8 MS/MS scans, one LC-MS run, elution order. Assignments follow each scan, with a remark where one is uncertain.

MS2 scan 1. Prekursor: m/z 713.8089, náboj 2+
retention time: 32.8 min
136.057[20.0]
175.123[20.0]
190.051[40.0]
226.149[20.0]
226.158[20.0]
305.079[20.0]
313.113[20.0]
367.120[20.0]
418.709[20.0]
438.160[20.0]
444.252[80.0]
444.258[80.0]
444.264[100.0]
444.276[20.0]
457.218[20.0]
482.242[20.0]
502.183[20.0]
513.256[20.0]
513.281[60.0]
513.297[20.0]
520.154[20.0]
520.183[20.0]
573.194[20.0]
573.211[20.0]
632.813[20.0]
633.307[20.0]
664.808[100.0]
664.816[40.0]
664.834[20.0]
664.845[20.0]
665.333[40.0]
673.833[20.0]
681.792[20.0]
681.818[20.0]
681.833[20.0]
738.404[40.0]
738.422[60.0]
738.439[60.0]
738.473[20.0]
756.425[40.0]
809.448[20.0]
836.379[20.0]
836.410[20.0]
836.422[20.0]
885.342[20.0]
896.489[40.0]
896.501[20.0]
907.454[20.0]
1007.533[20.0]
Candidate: [Acetyl]-M[Oxidation]DQSAPKS[Phospho]PTAR
Chance of being right: 99%
Marked peaks: 444.26 y(4), 513.28 y(5)-H3PO4, 738.42 y(7)-H3PO4, 190.05 b(1), 664.82 parent-H3PO4^2, 896.49 y(9)-H3PO4, 175.12 y(1), 305.08 b(2), 418.71 y(7)^2, 520.18 b(4), 573.19 b(5)-H2O, 809.45 y(8)-H3PO4, 836.41 y(7), 907.45 y(8)

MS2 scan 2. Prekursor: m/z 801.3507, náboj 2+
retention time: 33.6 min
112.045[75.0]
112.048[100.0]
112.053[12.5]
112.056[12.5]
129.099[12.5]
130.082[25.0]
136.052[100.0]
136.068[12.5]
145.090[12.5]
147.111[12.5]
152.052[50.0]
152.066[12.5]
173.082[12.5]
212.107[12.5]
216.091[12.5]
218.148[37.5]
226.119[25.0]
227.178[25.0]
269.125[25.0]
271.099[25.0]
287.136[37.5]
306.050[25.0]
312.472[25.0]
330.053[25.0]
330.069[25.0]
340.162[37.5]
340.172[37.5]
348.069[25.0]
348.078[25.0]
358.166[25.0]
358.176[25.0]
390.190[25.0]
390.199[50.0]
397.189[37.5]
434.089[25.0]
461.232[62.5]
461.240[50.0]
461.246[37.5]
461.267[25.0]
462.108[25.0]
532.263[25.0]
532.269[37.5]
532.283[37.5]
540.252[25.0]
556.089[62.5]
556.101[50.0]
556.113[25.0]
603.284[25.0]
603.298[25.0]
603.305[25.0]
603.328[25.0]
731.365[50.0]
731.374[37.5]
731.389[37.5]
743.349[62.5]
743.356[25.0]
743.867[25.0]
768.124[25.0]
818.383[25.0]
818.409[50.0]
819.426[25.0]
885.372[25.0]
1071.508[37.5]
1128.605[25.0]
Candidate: ATGGAGT[Phospho]STSGAAAAGDAK
Chance of being right: 60%
Could also be: ATGGAGTS[Phospho]TSGAAAAGDAK (prob. 30%)
Marked peaks (top candidate): 461.23 y(5), 390.20 y(4), 731.37 y(9), 818.41 y(10), 218.15 y(2), 287.14 b(4), 340.16 b(5)-H2O, 397.19 b(6)-H2O, 532.27 y(6), 269.13 b(4)-H2O, 358.18 b(5), 603.31 y(7), 147.11 y(1)

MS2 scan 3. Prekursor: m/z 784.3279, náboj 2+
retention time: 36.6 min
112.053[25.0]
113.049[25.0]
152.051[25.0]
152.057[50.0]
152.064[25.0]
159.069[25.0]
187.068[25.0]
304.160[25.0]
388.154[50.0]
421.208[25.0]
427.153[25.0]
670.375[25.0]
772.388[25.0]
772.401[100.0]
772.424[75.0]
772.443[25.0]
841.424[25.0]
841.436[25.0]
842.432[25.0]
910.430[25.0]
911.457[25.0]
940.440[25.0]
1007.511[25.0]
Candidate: DANSGPSS[Phospho]PGGSAVER
Chance of being right: 80%
Could also be: DANS[Phospho]GPSSPGGSAVER (prob. 5%); something else (prob. 15%)
Marked peaks (top candidate): 772.40 y(8), 388.15 b(4), 187.07 b(2), 304.16 y(2), 421.21 y(9)-H3PO4^2, 427.15 b(5)-H2O, 841.42 y(9)-H3PO4, 842.43 y(9)-H3PO4+i

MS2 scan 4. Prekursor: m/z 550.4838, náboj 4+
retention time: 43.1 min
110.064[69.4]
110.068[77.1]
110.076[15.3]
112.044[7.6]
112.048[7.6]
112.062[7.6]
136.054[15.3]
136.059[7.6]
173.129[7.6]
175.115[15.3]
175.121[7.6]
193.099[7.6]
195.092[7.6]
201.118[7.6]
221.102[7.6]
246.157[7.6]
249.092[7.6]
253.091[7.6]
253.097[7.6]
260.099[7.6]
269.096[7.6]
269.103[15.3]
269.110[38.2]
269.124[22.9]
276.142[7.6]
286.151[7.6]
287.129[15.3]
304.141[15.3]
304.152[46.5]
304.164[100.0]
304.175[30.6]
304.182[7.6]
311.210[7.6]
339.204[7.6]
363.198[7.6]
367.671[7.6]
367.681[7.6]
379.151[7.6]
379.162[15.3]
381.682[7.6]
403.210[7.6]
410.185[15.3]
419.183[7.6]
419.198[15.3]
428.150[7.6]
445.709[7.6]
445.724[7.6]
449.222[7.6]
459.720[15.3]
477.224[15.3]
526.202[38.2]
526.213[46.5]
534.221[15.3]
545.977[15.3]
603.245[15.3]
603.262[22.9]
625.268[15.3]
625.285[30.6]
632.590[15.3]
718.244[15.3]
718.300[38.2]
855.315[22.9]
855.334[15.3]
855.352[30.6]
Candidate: HMQEVHGVSIQHDS[Phospho]DDER
Chance of being right: 98%
Marked peaks: 304.16 y(2), 526.21 b(4), 625.29 b(5), 855.32 y(7)-H3PO4, 269.10 b(2), 304.14 b(5)-H2O^2, 410.19 b(7)^2, 419.20 y(3), 459.72 b(8)^2, 534.22 y(4), 545.98 parent-H2O^4, 603.25 y(5)-H3PO4, 632.59 b(16)^3, 175.12 y(1), 286.15 y(2)-H2O, 379.15 b(3)-H2O

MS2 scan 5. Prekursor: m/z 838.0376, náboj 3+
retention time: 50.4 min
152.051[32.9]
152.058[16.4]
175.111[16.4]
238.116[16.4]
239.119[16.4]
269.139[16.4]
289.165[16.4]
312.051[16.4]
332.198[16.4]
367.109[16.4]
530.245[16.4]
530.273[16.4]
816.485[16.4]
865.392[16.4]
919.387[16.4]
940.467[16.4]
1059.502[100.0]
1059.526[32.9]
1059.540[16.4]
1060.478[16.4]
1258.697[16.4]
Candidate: AQS[Phospho]PAPAAS[Phospho]NGAAAKPPGFGEADGGR
Chance of being right: 60%
Could also be: something else (prob. 40%)
Marked peaks: 1059.50 y(11), 238.12 y(5)^2, 289.17 y(3), 367.11 b(3), 530.25 y(11)^2, 865.39 y(9), 940.47 y(21)-H3PO4^2

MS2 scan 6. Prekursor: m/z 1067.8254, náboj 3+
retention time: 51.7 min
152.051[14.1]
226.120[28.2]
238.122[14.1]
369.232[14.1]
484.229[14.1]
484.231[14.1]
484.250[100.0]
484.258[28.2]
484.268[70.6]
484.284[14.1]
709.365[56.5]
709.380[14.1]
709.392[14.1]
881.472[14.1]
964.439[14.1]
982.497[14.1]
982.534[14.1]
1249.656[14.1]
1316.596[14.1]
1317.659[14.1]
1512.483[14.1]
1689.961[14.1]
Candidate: KGQVATPAAGTPAVGGT[Phospho]PQPGSEEGS[Phospho]PQPPDR
Chance of being right: 35%
Could also be: KGQVATPAAGTPAVGGTPQPGS[Phospho]EEGS[Phospho]PQPPDR (prob. 15%); something else (prob. 50%)
Marked peaks (top candidate): 484.25 y(4), 709.37 y(6), 226.12 PQ internal, 484.28 b(5), 881.47 b(10), 964.44 y(9)-H3PO4, 982.53 b(11)

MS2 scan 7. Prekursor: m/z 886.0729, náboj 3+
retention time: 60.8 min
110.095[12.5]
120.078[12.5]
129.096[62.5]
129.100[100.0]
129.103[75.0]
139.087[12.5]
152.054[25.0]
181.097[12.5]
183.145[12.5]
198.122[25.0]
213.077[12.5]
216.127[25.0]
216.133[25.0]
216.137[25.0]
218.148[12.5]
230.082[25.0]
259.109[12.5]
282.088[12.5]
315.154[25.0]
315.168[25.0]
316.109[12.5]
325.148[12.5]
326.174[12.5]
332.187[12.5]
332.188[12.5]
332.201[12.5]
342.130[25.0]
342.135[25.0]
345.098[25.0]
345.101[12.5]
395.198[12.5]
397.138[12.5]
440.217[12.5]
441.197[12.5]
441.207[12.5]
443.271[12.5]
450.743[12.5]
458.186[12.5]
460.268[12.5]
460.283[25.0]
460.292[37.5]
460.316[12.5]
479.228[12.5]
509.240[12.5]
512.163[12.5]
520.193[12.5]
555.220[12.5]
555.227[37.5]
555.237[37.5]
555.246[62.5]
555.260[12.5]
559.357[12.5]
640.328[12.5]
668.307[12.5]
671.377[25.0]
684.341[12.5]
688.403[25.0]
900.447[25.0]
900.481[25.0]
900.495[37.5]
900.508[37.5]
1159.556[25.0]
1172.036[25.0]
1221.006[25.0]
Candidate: SKPLDNDIFEAEDS[Phospho]DPDEVKNAK
Chance of being right: 90%
Marked peaks: 129.10 y(1)-H2O, 460.29 y(4), 555.24 PLDND internal, 198.12 b(2)-H2O, 216.13 b(2), 315.17 y(3)-NH3, 342.13 PDE internal, 671.38 y(6)-NH3, 688.40 y(6), 900.48 y(8), 1159.56 b(10), 1172.04 y(21)-H3PO4^2, 1221.01 y(21)^2, 218.15 y(2), 332.19 y(3), 345.10 DND internal, 441.20 PDEV internal, 450.74 y(8)^2, 458.19 LDND internal, 559.36 y(5)

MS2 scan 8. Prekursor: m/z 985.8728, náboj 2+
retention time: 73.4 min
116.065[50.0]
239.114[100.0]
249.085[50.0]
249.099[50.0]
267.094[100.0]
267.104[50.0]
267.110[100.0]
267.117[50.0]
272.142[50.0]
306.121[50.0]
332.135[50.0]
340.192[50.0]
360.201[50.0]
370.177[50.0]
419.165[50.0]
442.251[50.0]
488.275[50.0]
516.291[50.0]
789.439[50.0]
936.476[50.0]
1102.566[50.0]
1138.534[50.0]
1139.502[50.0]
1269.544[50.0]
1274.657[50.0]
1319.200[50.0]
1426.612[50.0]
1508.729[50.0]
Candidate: HETS[Phospho]S[Phospho]MSDFSWGVANR
Chance of being right: 35%
Could also be: HET[Phospho]S[Phospho]SMSDFSWGVANR (prob. 30%); HET[Phospho]SS[Phospho]MSDFSWGVANR (prob. 15%); something else (prob. 20%)
Marked peaks (top candidate): 239.11 a(2), 267.11 b(2), 249.10 b(2)-H2O, 360.20 y(3), 516.29 y(5), 936.48 y(8), 1138.53 y(10)

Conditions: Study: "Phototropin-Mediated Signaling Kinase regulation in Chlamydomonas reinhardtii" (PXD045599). The specimen is from Chlamydomonas reinhardtii. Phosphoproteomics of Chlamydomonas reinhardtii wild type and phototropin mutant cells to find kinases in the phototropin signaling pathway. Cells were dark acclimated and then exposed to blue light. Proteolytic enzyme: trypsin. Mass spectrometer used: TripleTOF 5600.